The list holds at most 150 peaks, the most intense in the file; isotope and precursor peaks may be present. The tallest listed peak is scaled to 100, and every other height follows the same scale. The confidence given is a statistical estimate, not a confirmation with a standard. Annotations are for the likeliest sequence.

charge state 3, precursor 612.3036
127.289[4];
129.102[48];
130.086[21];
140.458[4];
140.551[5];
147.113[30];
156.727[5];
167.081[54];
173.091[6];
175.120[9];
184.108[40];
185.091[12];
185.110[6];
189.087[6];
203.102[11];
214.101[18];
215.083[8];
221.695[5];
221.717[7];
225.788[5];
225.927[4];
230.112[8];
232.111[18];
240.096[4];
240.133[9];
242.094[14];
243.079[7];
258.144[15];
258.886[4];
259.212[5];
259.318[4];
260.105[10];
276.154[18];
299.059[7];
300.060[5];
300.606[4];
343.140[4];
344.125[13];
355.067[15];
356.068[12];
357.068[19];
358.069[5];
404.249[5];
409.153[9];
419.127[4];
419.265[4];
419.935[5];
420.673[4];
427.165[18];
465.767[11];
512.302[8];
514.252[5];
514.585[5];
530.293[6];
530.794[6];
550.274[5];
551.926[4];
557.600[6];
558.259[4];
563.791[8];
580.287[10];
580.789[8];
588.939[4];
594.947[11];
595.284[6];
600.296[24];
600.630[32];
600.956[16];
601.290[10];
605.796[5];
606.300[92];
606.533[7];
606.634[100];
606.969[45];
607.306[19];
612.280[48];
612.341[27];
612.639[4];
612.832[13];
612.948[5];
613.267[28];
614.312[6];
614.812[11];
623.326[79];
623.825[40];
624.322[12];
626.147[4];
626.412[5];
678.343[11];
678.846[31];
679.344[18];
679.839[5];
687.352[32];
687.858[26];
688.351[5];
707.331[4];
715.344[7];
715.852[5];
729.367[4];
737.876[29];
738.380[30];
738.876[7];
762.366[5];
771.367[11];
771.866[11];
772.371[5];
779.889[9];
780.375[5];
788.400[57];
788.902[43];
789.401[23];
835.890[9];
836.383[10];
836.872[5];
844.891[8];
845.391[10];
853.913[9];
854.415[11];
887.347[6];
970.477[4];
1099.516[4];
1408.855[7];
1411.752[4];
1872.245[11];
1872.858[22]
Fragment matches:
y1: 147.11
y2: 276.15
y3: 404.25
y7++: 465.77
y8++: 530.29
y10++: 623.33
y11++: 687.35
y12++: 737.88
y13++: 788.40
y14++: 853.91
b2: 260.11
b13++: 780.38
b14++: 844.89
y1-H2O: 129.10
y1-NH3: 130.09
y2-H2O: 258.14
y10-H2O++: 614.31
y10-NH3++: 614.81
y11-H2O++: 678.34
y11-NH3++: 678.85
y12-NH3++: 729.37
y13-NH3++: 779.89
b2-H2O: 242.09
b2-NH3: 243.08
b3-H2O: 343.14
b3-NH3: 344.13
b8-H2O: 887.35
b13-H2O++: 771.37
b14-H2O++: 835.89
a2: 232.11
parent-H2O+++: 606.30
int. TT-H2O: 185.09
int. TT: 203.10
int. TQ: 230.11
y8++ isotope: 530.79
parent-H2O+++ isotope: 606.63
parent-H2O+++ 2nd isotope: 606.97
parent-H2O+++ 3rd isotope: 607.31
y10++ isotope: 623.83
y10++ 2nd isotope: 624.32
y11-NH3++ isotope: 679.34
y11-NH3++ 2nd isotope: 679.84
y11++ isotope: 687.86
y12++ isotope: 738.38
y12++ 2nd isotope: 738.88
b13-H2O++ isotope: 771.87
b13-H2O++ 2nd isotope: 772.37
y13++ isotope: 788.90
y13++ 2nd isotope: 789.40
b14++ isotope: 845.39
y14++ isotope: 854.42
Peptide candidates:
1. QMTTQGEELREQKEK (confidence 0.99)
Theoretical neutral mass: 1833.8891 Da
Precursor mass error: -0.1 ppm
Bond coverage: 10 of 14
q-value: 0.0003
From protein: Golgin subfamily A member 4 (GOLGA4, Q13439)
Position in protein: 393-407
Taxon: Homo sapiens
Stretches of unproven order: G6-E7, L9-Q12

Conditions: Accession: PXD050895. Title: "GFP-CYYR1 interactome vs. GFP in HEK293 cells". The sample comes from Homo sapiens. Conditions of this sample: strain: HEK293; material: cell lysate; extract: GFP-Trap affinity pull-down. Proteins were cut into peptides with trypsin. The instrument in this experiment was Q Exactive HF-X; ions were fragmented by HCD.